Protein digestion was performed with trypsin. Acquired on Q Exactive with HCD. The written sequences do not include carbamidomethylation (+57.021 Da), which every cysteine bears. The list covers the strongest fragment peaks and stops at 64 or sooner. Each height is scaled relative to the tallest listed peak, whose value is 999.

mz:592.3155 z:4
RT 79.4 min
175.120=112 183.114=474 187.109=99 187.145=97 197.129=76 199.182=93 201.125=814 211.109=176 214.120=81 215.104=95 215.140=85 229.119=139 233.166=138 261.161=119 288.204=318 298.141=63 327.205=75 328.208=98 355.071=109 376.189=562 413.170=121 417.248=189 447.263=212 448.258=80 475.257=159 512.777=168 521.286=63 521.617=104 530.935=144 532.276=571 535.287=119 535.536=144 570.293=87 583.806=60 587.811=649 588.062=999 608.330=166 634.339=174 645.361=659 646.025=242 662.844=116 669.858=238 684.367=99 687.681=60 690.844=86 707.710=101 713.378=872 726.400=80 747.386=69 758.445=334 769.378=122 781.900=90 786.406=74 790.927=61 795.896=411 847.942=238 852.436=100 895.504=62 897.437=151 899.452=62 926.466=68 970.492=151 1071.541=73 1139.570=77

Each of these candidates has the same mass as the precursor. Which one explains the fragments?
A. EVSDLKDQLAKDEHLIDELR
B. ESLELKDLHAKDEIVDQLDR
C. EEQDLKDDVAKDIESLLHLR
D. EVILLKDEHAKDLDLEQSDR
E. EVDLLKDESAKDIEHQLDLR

Candidate A, EVSDLKDQLAKDEHLIDELR.

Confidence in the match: high, 99%
Explained peaks:
175.120: y1
187.109: VS internal
201.125: a2
211.109: b2-H2O
229.119: b2
288.204: y2
298.141: b3-H2O
413.170: b4-H2O
417.248: y3
448.258: y7++
512.777: y8++
532.276: y4
535.287: y18++++
535.536: y18++++ iso1
570.293: y9++
587.811: prec-H2O++++
588.062: prec-NH3++++
608.330: y15+++
634.339: y10++
645.361: y5
646.025: y16+++
662.844: b12-H2O++
669.858: y11++
684.367: y17+++
713.378: y18+++
726.400: y12++
758.445: y6
769.378: b7-H2O
795.896: b14-H2O++
847.942: y14++
852.436: b15-H2O++
895.504: y7
897.437: b8-H2O
1139.570: y9